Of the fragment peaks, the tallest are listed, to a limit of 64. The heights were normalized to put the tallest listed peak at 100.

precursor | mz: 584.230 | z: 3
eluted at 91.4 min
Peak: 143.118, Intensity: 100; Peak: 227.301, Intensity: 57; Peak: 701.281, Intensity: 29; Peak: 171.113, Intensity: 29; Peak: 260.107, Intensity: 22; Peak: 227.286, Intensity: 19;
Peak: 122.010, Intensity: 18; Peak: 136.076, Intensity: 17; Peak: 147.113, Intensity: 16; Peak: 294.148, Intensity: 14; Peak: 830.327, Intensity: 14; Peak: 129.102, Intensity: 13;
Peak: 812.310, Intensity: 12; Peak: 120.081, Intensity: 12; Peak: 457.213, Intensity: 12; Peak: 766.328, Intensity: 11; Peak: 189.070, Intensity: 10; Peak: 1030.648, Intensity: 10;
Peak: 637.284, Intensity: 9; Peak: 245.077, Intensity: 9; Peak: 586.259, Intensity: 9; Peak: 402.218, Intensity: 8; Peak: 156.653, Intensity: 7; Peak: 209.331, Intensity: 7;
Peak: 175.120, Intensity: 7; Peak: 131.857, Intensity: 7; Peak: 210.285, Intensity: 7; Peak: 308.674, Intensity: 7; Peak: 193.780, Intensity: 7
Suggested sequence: GLAGMVENC(mmts)EDEYM(ox)K
Probability: 0.99
Elemental formula: C70H111N17O27S4; Intensity explained: 66%; Residues whose order the peaks leave open: G1-L2, A3-C9
Assigned peaks:
Peak: 143.118, Intensity: 100 "a2"; Peak: 227.301, Intensity: 57 "n/a"; Peak: 701.281, Intensity: 29 "y5"; Peak: 171.113, Intensity: 29 "b2"; Peak: 260.107, Intensity: 22 "internal AGM"; Peak: 227.286, Intensity: 19 "n/a";
Peak: 122.010, Intensity: 18 "n/a"; Peak: 136.076, Intensity: 17 "imm(Y)"; Peak: 147.113, Intensity: 16 "y1"; Peak: 294.148, Intensity: 14 "y2"; Peak: 830.327, Intensity: 14 "y6"; Peak: 129.102, Intensity: 13 "y1-H2O";
Peak: 812.310, Intensity: 12 "y6-H2O"; Peak: 120.081, Intensity: 12 "n/a"; Peak: 457.213, Intensity: 12 "y3"; Peak: 766.328, Intensity: 11 "y6-CH4SO"; Peak: 189.070, Intensity: 10 "internal GM"; Peak: 1030.648, Intensity: 10 "n/a";
Peak: 637.284, Intensity: 9 "y5-CH4SO"; Peak: 245.077, Intensity: 9 "internal ED"; Peak: 586.259, Intensity: 9 "y4"; Peak: 402.218, Intensity: 8 "n/a"; Peak: 156.653, Intensity: 7 "n/a"; Peak: 209.331, Intensity: 7 "n/a";
Peak: 175.120, Intensity: 7 "n/a"; Peak: 131.857, Intensity: 7 "n/a"; Peak: 210.285, Intensity: 7 "n/a"; Peak: 308.674, Intensity: 7 "n/a"; Peak: 193.780, Intensity: 7 "n/a"

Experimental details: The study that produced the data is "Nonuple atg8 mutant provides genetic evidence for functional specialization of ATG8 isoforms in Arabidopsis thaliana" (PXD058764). In terms of species, the sample is from Arabidopsis thaliana. Sample details: strain: Col-0; material: seedlings, 7-day-old; extract: streptavidin pull-down of biotinylated proteins, on-bead trypsin digest. Cleaved with trypsin. Instrument: Orbitrap Exploris 480; fragmentation: HCD.